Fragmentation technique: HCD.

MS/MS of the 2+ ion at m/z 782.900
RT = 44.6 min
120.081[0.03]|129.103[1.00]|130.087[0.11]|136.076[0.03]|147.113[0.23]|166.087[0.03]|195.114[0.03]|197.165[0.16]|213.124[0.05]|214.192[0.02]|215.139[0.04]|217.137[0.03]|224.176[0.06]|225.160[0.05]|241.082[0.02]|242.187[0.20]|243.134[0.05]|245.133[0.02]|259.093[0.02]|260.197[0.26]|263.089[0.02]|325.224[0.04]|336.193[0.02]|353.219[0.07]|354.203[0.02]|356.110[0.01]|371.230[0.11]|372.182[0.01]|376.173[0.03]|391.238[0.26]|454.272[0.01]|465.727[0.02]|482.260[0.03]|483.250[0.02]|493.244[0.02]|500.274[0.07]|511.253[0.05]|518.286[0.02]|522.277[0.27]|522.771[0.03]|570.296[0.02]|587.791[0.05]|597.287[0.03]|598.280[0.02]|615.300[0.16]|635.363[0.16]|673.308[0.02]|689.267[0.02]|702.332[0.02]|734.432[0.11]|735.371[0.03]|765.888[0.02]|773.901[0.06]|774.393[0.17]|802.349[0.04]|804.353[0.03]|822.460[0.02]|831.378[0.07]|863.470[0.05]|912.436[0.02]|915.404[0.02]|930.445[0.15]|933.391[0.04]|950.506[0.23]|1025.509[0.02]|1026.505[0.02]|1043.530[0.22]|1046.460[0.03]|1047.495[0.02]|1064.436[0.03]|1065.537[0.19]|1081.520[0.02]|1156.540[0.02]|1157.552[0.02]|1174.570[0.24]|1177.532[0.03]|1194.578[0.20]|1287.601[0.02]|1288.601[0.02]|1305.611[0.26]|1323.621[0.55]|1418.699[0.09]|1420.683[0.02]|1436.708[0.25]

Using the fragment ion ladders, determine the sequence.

The 2+ precursor ion, m/z 782.900, has neutral mass 1563.785 Da.

Reading from the C-terminal end, the y series starts at water plus a proton (19.018):
y1 147.113: +128.095 = K
y2 260.197: +113.084 = L/I
y3 391.238: +131.041 = M
y4 522.277: +131.039 = M
y5 635.363: +113.086 = L/I
y6 734.432: +99.069 = V
y7 863.470: +129.038 = E
y8 950.506: +87.036 = S
y9 1065.537: +115.031 = D
y10 1194.578: +129.041 = E
y11 1323.621: +129.043 = E
y12 1436.708: +113.087 = L/I
Between the last y ion and the whole peptide (MH+): 128.08 = K

With a proton (1.007) as the starting point, the b ladder from the N-terminus reads:
b2 242.187: +241.180 = a gap, perhaps K + L/I
b3 371.230: +129.043 = E
b4 500.274: +129.044 = E
b5 615.300: +115.026 = D
b6 702.332: +87.032 = S
b7 831.378: +129.046 = E
b8 930.445: +99.067 = V
b9 1043.530: +113.085 = L/I
b10 1174.570: +131.040 = M
b11 1305.611: +131.041 = M
b12 1418.699: +113.088 = L/I
Step from the last b ion to MH+ less water: 128.08 = K

The matched sequence, KIEEDSEVLMMIK, has a theoretical mass of 1563.789 Da. These steps cannot tell L from I.

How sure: 0.99
Annotated peaks:
| m/z | ion |
|---|---|
| 147.113 | y(1) |
| 260.197 | y(2) |
| 391.238 | y(3) |
| 522.277 | y(4) |
| 635.363 | y(5) |
| 734.432 | y(6) |
| 863.470 | y(7) |
| 950.506 | y(8) |
| 1065.537 | y(9) |
| 1194.578 | y(10) |
| 1323.621 | y(11) |
| 1436.708 | y(12) |
| 242.187 | b(2) |
| 371.230 | b(3) |
| 500.274 | b(4) |
| 615.300 | b(5) |
| 702.332 | b(6) |
| 831.378 | b(7) |
| 930.445 | b(8) |
| 465.727 | b(8)^2 |
| 1043.530 | b(9) |
| 1174.570 | b(10) |
| 587.791 | b(10)^2 |
| 1305.611 | b(11) |
| 1418.699 | b(12) |
| 129.103 | y(1)-18 |
| 130.087 | y(1)-17 |
| 224.176 | b(2)-18 |
| 225.160 | b(2)-17 |
| 353.219 | b(3)-18 |
| 354.203 | b(3)-17 |
| 482.260 | b(4)-18 |
| 483.250 | b(4)-17 |
| 597.287 | b(5)-18 |
| 912.436 | b(8)-18 |
| 1025.509 | b(9)-18 |
| 1026.505 | b(9)-17 |
| 1157.552 | b(10)-17 |
| 1287.601 | b(11)-18 |
| 214.192 | a(2) |
| 773.901 | precursor-18^2 |
| 774.393 | precursor-17^2 |
| 215.139 | IE-28 internal |
| 217.137 | LM-28 internal |
| 241.082 | EE-18 internal |
| 243.134 | IE internal |
| 245.133 | LM internal |
| 259.093 | EE internal |
| 263.089 | MM internal |
| 376.173 | LMM internal |
| 1288.601 | b(11)-18 iso1 |